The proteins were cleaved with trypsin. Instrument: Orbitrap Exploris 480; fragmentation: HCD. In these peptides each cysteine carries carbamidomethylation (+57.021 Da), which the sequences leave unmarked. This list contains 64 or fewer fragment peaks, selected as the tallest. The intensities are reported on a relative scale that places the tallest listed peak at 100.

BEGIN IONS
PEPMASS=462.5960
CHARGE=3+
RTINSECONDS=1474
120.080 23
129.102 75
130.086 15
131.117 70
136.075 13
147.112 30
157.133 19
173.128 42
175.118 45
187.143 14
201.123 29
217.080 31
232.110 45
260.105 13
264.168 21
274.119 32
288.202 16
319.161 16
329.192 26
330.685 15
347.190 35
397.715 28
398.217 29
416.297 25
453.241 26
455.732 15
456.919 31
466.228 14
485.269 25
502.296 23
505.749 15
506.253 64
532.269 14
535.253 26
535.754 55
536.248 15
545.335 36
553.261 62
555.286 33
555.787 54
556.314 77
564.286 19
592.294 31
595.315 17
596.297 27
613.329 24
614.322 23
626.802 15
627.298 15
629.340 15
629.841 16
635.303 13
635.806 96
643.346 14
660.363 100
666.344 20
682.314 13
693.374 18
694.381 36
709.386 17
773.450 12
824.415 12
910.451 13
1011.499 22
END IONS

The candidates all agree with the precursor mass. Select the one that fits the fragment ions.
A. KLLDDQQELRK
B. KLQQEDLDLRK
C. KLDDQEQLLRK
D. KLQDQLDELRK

Answer: D (KLQDQLDELRK).

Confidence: high, 99%
Annotated peaks: 129.10 -> y1-18; 130.09 -> y1-17; 147.11 -> y1; 264.17 -> y4-18^2+; 330.69 -> y5^2+; 416.30 -> y3; 456.92 -> p-17^3+; 485.27 -> b4; 545.34 -> y4; 564.29 -> y9-17^2+; 595.32 -> b5-18; 596.30 -> b5-17; 613.33 -> b5; 629.34 -> y10^2+; 629.84 -> y10^2+ isotope; 643.35 -> y5-17; 660.36 -> y5; 709.39 -> b6-17; 773.45 -> y6; 824.42 -> b7-17